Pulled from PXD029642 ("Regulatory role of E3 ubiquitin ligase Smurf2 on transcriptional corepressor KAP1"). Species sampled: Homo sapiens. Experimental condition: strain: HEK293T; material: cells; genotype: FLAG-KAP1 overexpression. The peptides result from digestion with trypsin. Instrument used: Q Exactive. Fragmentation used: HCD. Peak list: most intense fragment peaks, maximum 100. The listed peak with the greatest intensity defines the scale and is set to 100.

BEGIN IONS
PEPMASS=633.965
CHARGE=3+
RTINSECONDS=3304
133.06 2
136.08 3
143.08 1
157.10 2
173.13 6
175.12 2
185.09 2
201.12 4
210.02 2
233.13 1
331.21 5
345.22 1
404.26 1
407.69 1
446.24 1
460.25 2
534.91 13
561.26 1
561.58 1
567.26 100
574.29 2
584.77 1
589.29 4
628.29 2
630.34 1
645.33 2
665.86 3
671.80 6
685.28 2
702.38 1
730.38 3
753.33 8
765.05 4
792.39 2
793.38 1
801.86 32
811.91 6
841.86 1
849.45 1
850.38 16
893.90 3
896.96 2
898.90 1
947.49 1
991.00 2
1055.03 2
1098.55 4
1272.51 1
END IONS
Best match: LSPPYSSPQEFAQDVGR, carrying a sodium ion in place of a proton (+21.982 Da) at an undetermined site (prob. 90%)
From protein: Transcription intermediary factor 1-beta (TRIM28, Q13263) | Species: Homo sapiens | Precursor neutral mass: 1898.873 Da
Peak identities:
* 175.12 = y1
* 331.21 = y3
* 446.24 = y4
* 574.29 = y5
* 792.39 = y7
* 584.77 = y10++
* 628.29 = y11++
* 671.80 = y12++
* 753.33 = y13++
* 801.86 = y14++
* 534.91 = y14+++
* 850.38 = y15++
* 567.26 = y15+++
* 893.90 = y16++
* 201.12 = b2
* 173.13 = a2
* 136.08 = imm Y